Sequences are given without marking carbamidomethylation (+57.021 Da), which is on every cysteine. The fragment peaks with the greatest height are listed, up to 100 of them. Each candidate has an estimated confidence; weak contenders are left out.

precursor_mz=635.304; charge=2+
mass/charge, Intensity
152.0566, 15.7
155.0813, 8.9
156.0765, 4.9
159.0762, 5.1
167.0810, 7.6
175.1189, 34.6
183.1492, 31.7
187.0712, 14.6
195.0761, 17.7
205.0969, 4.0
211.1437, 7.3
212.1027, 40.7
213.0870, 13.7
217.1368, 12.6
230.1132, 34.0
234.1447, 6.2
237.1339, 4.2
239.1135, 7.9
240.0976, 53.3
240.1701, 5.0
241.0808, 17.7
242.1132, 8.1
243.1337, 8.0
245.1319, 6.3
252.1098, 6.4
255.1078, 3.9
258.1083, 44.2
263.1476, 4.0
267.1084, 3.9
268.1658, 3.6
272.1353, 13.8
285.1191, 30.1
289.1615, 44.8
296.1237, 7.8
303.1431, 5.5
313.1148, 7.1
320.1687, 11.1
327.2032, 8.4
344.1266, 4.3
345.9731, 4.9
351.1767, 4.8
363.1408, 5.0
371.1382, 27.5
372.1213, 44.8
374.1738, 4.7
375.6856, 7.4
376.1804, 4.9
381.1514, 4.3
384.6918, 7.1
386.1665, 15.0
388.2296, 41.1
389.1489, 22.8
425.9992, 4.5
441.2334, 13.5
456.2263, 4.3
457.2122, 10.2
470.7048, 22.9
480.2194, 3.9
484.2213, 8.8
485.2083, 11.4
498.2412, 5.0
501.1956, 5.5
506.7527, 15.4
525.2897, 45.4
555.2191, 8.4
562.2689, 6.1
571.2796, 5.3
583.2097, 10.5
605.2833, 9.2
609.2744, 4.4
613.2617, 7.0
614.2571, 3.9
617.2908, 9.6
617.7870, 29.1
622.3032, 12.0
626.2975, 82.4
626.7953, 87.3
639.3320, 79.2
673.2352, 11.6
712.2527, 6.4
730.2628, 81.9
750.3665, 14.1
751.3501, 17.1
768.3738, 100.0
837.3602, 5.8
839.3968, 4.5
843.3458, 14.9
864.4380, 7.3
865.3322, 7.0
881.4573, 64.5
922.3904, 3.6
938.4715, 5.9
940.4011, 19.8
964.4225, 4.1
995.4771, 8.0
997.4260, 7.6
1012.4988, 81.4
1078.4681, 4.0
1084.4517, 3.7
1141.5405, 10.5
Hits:
1) QEMLENHVNR (prob. 99%)
Modified residues: none; Theoretical neutral mass: 1268.5932 Da; Bond coverage: 9 of 9; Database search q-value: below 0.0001; From protein: Xylose isomerase (xylA, Q5LV46); Protein positions: 423-432; Precursor neutral mass: 1268.593 Da
Fragment matches:
m/z 768.3738: y6
m/z 626.7953: precursor-NH3²⁺
m/z 626.2975: precursor-H2O²⁺
m/z 1012.4988: y8
m/z 639.3320: y5
m/z 881.4573: y7
m/z 240.0976: b2-H2O
m/z 525.2897: y4
m/z 372.1213: b3-NH3
m/z 289.1615: y2
m/z 258.1083: b2
m/z 388.2296: y3
m/z 175.1189: y1
m/z 230.1132: a2
m/z 371.1382: b3-H2O
m/z 389.1489: b3
m/z 241.0808: b2-NH3
m/z 751.3501: y6-NH3
m/z 506.7527: y8²⁺
m/z 750.3665: y6-H2O
m/z 272.1353: y2-NH3
m/z 441.2334: y7²⁺
m/z 217.1368: ML-CO internal
m/z 622.3032: y5-NH3
m/z 485.2083: b4-NH3
m/z 320.1687: y5²⁺
m/z 1141.5405: y9
m/z 484.2213: b4-H2O
m/z 995.4771: y8-NH3
m/z 243.1337: LE internal
m/z 375.6856: y6-H2O²⁺
m/z 864.4380: y7-NH3
m/z 384.6918: y6²⁺
m/z 613.2617: b5-H2O
m/z 252.1098: NH internal
m/z 245.1319: ML internal
m/z 562.2689: y9-H2O²⁺
m/z 571.2796: y9²⁺
m/z 363.1408: ENH-H2O internal
m/z 498.2412: y8-NH3²⁺
m/z 376.1804: y6-NH3²⁺
m/z 351.1767: NHV internal
m/z 374.1738: EML internal
m/z 381.1514: ENH internal
m/z 237.1339: HV internal
m/z 964.4225: b8-NH3
m/z 1078.4681: b9-NH3
m/z 480.2194: ENHV internal

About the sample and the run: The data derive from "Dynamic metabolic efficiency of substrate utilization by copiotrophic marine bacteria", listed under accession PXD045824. Species listed for the study: Alteromonas macleodii and Ruegeria pomeroyi DSS-3. Sample conditions: strain: DSS-3; material: cells; medium: glucose + acetate. The protease here was trypsin. Spectra from Orbitrap Fusion.